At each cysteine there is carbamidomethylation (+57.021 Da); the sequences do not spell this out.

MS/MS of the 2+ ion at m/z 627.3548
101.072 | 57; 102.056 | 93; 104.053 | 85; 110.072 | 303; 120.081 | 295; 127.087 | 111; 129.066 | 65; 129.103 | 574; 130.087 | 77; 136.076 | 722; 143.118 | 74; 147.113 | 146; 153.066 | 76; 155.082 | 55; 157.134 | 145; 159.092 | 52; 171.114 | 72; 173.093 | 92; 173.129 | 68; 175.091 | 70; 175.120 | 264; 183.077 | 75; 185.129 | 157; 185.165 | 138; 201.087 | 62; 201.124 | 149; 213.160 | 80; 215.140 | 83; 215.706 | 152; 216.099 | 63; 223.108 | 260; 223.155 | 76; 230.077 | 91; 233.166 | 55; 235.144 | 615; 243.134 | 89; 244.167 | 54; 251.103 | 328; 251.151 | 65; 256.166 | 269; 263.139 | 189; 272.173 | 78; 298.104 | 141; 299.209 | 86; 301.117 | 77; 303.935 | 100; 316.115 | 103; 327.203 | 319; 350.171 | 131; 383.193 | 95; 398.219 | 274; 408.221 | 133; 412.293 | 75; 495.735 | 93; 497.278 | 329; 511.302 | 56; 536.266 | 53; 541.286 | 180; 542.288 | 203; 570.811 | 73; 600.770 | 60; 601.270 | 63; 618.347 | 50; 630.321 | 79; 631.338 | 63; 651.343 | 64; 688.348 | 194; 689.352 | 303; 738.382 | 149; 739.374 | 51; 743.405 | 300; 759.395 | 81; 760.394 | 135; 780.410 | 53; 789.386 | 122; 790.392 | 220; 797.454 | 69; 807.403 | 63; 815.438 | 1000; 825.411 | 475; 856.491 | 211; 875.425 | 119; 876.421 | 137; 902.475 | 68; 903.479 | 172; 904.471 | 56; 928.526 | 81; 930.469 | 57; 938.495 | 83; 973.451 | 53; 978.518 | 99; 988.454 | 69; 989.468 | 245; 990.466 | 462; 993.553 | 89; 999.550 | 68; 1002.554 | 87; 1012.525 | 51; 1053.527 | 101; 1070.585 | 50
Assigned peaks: y1+ = 175.120 | y2+ = 272.173 | y5+ = 630.321 | y6+ = 743.405 | y7+ = 856.491 | y8+ = 993.553 | y8++ = 497.278 | y9++ = 570.811 | b3+ = 398.219 | b4+ = 511.302 | a2+ = 233.166 | precursor-H2O++ = 618.347 | immonium Q = 101.072 | immonium E = 102.056 | immonium H = 110.072 | immonium F = 120.081
Sequence: LFHILQETPR
P(correct): 99%
Also possible: none found
Elemental formula: C58H92N16O15; Theoretical neutral mass: 1252.6928 Da; Error: +1.8 ppm; Matched intensity: 17%; Bonds covered: 7 of 9; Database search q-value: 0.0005
Another precursor seems to contribute: ALAALPSAGSLQR (2+), giving b2+ = 185.129 | b3+ = 256.166 | b4+ = 327.203 | y8+ = 815.438 | y9+ = 928.526

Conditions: Species sampled: Mus musculus. The sample: genotype: wild type; health: healthy. Proteins were subjected to digestion with trypsin. Data were collected with HCD fragmentation on Q Exactive HF-X.